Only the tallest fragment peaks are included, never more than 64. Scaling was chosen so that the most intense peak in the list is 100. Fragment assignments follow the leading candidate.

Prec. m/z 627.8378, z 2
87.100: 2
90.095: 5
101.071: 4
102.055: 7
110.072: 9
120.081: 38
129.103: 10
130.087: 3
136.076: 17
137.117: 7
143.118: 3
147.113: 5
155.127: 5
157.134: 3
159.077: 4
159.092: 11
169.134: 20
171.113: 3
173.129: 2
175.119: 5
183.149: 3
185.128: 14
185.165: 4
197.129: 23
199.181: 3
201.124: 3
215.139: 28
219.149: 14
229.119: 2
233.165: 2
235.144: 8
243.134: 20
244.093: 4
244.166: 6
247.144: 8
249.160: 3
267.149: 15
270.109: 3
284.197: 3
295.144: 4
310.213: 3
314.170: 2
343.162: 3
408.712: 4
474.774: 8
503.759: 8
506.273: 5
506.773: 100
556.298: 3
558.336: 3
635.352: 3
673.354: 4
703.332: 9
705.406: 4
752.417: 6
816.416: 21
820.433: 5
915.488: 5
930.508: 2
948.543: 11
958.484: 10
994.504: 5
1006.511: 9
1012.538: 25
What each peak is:
  185.128 y1 +R[+10.0083]
  314.170 y2 +E
  556.298 y4 +EL
  703.332 y5 +M[+15.9949]
  816.416 y6 +I
  408.712 y6++
  915.488 y7 +V
  1012.538 y8 +P
  506.773 y8++
  243.134 b2 +LE
  343.162 y5-H2O++
  752.417 y6-CH4SO
  948.543 y8-CH4SO
  474.774 y8-CH4SO++
  215.139 a2
  310.213 internal PVI
  102.055 E immonium
Call: LEPVIM[+15.9949]ELER[+10.0083] - confident
Elemental formula: C48[13C]6H93N9[15N]4O18S
Calculated monoisotopic mass: 1253.6565 Da
Mass error: +3.6 ppm
Explained intensity: 45%
Backbone bonds with an ion: 7 of 9
Precursor neutral mass: 1253.661 Da

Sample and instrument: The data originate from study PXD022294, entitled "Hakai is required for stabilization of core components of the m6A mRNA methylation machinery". The biological material was derived from Drosophila melanogaster. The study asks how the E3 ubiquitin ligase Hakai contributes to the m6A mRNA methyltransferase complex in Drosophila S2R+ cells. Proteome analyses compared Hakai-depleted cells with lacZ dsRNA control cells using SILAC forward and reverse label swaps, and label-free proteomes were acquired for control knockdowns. Conditions of this sample: strain: S2R+; material: cells; silac mix: Hakai knockdown (heavy) vs lacZ control knockdown (light), forward. The digest was prepared with trypsin. The peptide ions were fragmented by HCD; the mass spectrometer was Q Exactive Plus.